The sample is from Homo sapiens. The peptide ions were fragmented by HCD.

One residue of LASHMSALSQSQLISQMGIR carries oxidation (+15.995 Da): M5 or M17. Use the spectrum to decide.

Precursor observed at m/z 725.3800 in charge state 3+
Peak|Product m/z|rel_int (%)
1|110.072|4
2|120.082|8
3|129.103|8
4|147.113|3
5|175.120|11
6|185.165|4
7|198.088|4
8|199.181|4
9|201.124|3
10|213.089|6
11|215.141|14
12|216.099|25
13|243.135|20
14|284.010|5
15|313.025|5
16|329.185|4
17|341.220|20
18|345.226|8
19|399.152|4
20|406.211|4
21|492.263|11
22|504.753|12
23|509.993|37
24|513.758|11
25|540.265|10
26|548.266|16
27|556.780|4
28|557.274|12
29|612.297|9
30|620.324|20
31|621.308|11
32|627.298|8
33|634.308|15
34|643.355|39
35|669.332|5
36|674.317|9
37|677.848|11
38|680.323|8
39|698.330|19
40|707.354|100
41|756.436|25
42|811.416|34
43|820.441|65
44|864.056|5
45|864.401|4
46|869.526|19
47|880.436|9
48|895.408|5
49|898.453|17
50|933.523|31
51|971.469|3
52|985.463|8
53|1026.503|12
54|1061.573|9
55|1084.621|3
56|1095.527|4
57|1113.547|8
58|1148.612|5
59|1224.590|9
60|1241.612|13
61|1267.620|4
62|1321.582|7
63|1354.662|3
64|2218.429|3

Checked against y6 at 707.354, b8 at 811.416 and y7 at 820.441: M17 fits, no fit for M5. Site assignment: M17 (LASHMSALSQSQLISQM[Oxidation]GIR).

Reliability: confident, 99%
Assigned peaks: 707.35 = y6; 820.44 = y7; 643.36 = y6-64; 811.42 = b8; 933.52 = y8; 216.10 = int(SQ); 756.44 = y7-64; 620.32 = y5; 698.33 = b7; 869.53 = y8-64; 898.45 = b9; 548.27 = b11-18(2+); 1241.61 = b12; 504.75 = b10-18(2+); 557.27 = b11(2+); 1026.50 = b10; 513.76 = b10(2+); 677.85 = b13(2+); 175.12 = y1; 621.31 = b12(2+); 492.26 = y4; 540.27 = b5; 1061.57 = y9; 880.44 = b9-18; 612.30 = b12-18(2+); 1224.59 = b12-17; 680.32 = b7-18; 627.30 = b6; 1113.55 = b11; 345.23 = y3; 1148.61 = y10; 669.33 = b13-17(2+); 1095.53 = b11-18; 198.09 = int(SQ-18); 110.07 = imm H; 406.21 = b8(2+); 329.19 = int(LSQ); 201.12 = int(LS); 1354.66 = b13; 1084.62 = y10-64